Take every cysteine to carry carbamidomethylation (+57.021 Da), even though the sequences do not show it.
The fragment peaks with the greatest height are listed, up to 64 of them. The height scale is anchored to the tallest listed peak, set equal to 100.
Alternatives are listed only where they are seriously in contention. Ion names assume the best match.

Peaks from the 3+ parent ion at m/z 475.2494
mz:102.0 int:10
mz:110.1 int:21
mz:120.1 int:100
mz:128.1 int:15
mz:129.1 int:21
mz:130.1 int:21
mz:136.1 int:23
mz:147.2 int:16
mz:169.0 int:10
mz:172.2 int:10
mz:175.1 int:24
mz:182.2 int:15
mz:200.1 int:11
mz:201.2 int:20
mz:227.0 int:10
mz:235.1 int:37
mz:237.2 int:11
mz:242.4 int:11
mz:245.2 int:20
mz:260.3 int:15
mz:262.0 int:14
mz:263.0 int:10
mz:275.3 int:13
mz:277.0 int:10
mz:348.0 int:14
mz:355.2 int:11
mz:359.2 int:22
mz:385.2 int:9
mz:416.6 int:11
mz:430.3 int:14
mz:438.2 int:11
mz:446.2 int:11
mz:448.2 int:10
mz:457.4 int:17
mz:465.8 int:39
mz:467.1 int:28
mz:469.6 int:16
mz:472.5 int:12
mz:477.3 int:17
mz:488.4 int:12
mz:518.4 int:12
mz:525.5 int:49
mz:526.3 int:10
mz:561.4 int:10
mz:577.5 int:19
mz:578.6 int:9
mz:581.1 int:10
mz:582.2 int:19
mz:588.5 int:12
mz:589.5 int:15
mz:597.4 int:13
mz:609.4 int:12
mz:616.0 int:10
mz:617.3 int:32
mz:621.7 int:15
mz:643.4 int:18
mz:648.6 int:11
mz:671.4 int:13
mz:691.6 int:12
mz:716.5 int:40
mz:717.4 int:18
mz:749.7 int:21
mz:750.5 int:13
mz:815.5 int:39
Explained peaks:
175.1  y1
359.2  y3
488.4  y4
617.3  y5
716.5  y6
815.5  y7
525.5  y9++
609.4  b5
245.2  b2-NH3 or y2-NH3
262.0  y2 or b2
469.6  parent-H2O+++
110.1  imm(H)
120.1  imm(F)
717.4  y6 isotope
Suggested sequence: FNLPHVVEEPSR (high, 99%)
Modified residues: none; Calculated monoisotopic mass: 1422.7256 Da; Bond coverage: 7 of 11; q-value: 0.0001; Source protein: ClpB, putative (TGME49_275690, S8FDW1); Residues: 121-132; Protein's organism: Toxoplasma gondii; Precursor neutral mass: 1422.726 Da; Order not shown by the fragments: F1-L3, P4-H5, P10-S11

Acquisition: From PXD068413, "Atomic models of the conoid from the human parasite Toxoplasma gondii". The material is from Toxoplasma gondii. Isolated conoid preparation run on 12% Bis-Tris SDS-PAGE, lanes cut into three sections and pooled, in-gel trypsin digestion; 2 h gradient on C18 CSH nanocolumn, Orbitrap Eclipse OT-IT-HCD. Protein digestion was performed with trypsin. Acquisition was done on Orbitrap Eclipse. Low-resolution MS/MS; allow 0.5 m/z on fragment masses.